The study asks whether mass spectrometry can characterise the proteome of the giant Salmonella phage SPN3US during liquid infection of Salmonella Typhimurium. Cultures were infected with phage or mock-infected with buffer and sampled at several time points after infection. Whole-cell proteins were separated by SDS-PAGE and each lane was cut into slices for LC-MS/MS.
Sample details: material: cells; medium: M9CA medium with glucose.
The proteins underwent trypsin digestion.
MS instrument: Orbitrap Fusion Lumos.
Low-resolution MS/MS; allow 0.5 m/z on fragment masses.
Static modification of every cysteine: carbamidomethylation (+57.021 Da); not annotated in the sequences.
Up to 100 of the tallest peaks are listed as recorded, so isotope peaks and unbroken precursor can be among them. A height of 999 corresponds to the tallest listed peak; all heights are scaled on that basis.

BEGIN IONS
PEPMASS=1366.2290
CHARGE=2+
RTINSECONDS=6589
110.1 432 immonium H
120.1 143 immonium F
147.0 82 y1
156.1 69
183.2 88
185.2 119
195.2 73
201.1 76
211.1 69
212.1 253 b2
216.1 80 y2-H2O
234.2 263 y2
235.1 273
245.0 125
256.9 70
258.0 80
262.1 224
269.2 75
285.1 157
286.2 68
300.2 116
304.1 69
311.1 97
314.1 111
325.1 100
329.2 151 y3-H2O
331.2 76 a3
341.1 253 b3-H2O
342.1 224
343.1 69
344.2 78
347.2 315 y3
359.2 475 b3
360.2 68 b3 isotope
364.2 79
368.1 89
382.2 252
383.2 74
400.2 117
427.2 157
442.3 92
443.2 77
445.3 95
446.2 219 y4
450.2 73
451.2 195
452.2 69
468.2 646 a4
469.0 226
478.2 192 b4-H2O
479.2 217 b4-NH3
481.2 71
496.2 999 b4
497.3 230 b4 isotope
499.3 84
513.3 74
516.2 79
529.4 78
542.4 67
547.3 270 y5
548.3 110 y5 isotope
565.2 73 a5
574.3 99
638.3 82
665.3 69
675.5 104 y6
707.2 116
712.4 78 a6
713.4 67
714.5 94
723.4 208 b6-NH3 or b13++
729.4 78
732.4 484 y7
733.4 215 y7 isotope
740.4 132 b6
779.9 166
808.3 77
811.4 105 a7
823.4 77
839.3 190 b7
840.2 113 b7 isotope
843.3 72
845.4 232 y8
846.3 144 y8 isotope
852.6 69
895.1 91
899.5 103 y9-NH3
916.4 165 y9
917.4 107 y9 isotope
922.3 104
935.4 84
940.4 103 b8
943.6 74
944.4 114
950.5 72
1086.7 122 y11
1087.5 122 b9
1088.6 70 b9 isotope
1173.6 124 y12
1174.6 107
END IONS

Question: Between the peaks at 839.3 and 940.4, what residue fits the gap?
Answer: Observed difference: 101.1. Matching residue: threonine (T). Residue mass: 101.0.

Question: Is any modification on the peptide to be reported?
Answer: No reportable modification.

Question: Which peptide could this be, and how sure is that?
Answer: NPFHPFVTFDTAALSGLALGQTVLSK
Chance of being right: 0.99